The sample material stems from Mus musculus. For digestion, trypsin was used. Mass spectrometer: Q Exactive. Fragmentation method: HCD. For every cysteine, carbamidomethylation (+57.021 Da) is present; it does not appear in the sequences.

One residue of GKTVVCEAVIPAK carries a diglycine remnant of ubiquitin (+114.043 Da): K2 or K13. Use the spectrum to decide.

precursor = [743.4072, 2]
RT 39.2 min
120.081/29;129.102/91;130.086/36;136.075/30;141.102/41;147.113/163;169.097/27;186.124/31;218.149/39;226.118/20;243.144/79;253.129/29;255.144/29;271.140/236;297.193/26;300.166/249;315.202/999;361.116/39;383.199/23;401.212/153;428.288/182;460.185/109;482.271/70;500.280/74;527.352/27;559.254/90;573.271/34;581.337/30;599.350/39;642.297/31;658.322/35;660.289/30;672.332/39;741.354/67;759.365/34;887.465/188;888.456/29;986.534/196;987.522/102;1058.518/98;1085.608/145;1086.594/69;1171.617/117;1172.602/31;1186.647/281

Ion evidence (b2+ at 300.166, y3+ at 315.202 and y11+ at 1186.647) fits K2, not K13. The peptide is GK[+114.0429]TVVCEAVIPAK, with the modification on K2.

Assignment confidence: secure
Ions assigned: 129.102 [y1-H2O+], 130.086 [y1-NH3+], 141.102 [internal-PA-CO], 147.113 [y1+], 169.097 [internal-PA], 218.149 [y2+], 297.193 [y3-H2O+], 300.166 [b2+], 315.202 [y3+], 361.116 [internal-CEA], 383.199 [b3-H2O+], 401.212 [b3+], 428.288 [y4+], 460.185 [internal-VCEA], 482.271 [b4-H2O+], 500.280 [b4+], 527.352 [y5+], 581.337 [b5-H2O+], 599.350 [b5+], 887.465 [y8+], 986.534 [y9+], 1058.518 [b9+], 1085.608 [y10+], 1171.617 [b10+], 1186.647 [y11+]